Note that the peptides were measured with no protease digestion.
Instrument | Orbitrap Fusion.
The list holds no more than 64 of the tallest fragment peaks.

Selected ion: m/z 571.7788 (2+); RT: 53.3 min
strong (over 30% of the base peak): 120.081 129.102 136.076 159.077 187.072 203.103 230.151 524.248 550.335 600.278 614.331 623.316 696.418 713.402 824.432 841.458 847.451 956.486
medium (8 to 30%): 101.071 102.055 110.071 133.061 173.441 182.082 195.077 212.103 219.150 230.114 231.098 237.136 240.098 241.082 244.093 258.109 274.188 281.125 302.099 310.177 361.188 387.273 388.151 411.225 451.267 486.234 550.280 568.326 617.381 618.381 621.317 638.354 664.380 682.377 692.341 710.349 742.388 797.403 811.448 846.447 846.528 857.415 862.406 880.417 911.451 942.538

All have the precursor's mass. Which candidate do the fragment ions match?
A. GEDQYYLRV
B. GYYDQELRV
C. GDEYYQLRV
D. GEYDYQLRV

Final answer: A, GEDQYYLRV. b and y ions matched in the spectrum: 8 for A, 2 for B, 4 for C and 4 for D.

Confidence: 0.99
Annotated peaks: {"y2": 274.188, "y3": 387.273, "y4": 550.335, "y5": 713.402, "y6": 841.458, "y7": 956.486, "b2": 187.072, "b3": 302.099, "y6-NH3": 824.432, "a2": 159.077, "Q immonium": 101.071, "E immonium": 102.055, "Y immonium": 136.076}